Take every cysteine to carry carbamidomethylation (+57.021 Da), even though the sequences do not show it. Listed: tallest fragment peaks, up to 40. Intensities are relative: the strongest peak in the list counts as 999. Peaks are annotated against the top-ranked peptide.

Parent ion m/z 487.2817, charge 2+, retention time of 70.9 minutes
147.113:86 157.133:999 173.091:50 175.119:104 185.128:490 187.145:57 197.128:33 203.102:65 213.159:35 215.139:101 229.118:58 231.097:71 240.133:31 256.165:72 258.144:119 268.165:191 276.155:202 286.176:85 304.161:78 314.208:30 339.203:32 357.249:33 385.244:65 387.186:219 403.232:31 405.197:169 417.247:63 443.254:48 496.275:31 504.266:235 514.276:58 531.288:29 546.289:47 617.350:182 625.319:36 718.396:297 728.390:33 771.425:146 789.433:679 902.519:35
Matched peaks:
147.113 y1
157.133 a2
173.091 internal AT
185.128 b2
187.145 internal TL-CO
197.128 internal TL-H2O
213.159 internal LV
215.139 internal TL
229.118 internal VE
256.165 b3
258.144 y2-H2O
268.165 internal LAT-H2O
276.155 y2
286.176 internal LAT
314.208 internal TLV
339.203 b4-H2O
385.244 internal ATLV
387.186 y3-H2O
405.197 y3
443.254 y8-NH3++
504.266 y4
617.350 y5
718.396 y6
771.425 y7-H2O
789.433 y7
902.519 y8
Best hit: ALATLVEEK (firm)
Theoretical neutral mass: 972.5492 Da | Mass error: -0.3 ppm | Intensity explained: 87% | Species: Bdellovibrio bacteriovorus | Order taken from the database: none

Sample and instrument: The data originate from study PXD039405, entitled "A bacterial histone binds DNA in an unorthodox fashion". The sample: organism: Bdellovibrio bacteriovorus; material: cells; extract: whole cell extract; method: Q Exactive, HCD, 120 min gradient. Digestion was done with trypsin. Precursors were fragmented using HCD.